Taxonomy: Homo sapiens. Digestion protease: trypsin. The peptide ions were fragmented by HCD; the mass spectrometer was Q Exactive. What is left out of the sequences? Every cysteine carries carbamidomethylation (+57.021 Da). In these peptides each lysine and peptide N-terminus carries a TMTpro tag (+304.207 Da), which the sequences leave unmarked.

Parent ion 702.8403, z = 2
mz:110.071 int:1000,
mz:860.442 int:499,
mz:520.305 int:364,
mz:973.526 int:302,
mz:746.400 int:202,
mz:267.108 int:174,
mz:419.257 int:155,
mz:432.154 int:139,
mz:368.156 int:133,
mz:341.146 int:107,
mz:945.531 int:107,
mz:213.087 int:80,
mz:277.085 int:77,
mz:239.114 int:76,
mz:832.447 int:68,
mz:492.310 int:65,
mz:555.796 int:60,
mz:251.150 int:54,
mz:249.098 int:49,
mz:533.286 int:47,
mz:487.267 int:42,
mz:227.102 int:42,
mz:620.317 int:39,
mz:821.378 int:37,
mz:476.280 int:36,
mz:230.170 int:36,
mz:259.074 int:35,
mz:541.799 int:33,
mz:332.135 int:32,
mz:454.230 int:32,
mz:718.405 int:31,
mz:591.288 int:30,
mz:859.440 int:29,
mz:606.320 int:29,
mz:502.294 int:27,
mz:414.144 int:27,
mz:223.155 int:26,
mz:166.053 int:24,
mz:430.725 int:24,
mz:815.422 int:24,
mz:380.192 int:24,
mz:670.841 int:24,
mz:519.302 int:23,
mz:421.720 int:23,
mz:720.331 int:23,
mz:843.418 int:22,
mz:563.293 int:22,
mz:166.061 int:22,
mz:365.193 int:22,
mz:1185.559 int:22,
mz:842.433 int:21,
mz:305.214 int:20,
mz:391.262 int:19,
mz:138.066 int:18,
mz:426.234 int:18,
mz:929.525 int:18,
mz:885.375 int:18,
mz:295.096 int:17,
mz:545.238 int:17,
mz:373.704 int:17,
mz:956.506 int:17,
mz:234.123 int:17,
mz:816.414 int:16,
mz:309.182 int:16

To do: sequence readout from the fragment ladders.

The precursor m/z of 702.8403 at charge 2+ translates to a neutral mass of 1403.666 Da.

y ions read from the C-terminal end; the starting point is water plus a proton (19.018):
y1 166.053: +147.035 = M(+15.99)
y2 295.096: +129.043 = E
y3 432.154: +137.058 = H
y4 545.238: +113.084 = L/I
y? 885.375: +340.137 = residues left unassigned
Subtracting the last y ion from MH+: 519.30 = a gap that may be N + T, or Q + S, after taking off the terminal +304.21 (this step gives no order)

b ions, from the N-terminus, starting at a proton (1.007):
b1 419.257: +418.250 = N with the terminal +304.21
b2 520.305: +101.048 = T
b4 746.400: +226.095 = a gap that may be E + P (this step gives no order)
b5 860.442: +114.042 = N
b6 973.526: +113.084 = L/I
Step from the final b ion to the whole peptide (MH+ - H2O): 413.14 = residues left unassigned

Combined: NT[226.095]NLHEM(ox). These steps give only the mass of each gap. L is written for L/I.

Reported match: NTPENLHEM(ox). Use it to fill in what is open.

226.095 Da is PE, whose residues add up to 226.095.
Peptide mass: 1403.668 Da (calculated).

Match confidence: 99%
What each peak is: 110.071 is imm. H; 860.442 is b5; 520.305 is b2; 973.526 is b6; 746.400 is b4; 267.108 is HE internal; 419.257 is b1; 432.154 is y3; 368.156 is y3-CH4SO; 341.146 is PEN internal; 945.531 is a6; 277.085 is y2-H2O; 239.114 is HE-CO internal; 832.447 is a5; 492.310 is a2; 555.796 is b7^2; 251.150 is LH internal; 249.098 is HE-H2O internal; 227.102 is PE internal; 620.317 is b8^2; 821.378 is y7-CH4SO; 454.230 is PENL internal; 718.405 is a4; 591.288 is PENLH internal; 502.294 is b2-H2O; 414.144 is y3-H2O; 223.155 is LH-CO internal; 166.053 is y1; 380.192 is LHE internal; 670.841 is precursor-CH4SO^2; 720.331 is PENLHE internal; 843.418 is b5-NH3; 365.193 is NLH internal; 842.433 is b5-H2O; 305.214 is intact tag; 391.262 is a1; 885.375 is y7; 295.096 is y2; 545.238 is y4; 956.506 is b6-NH3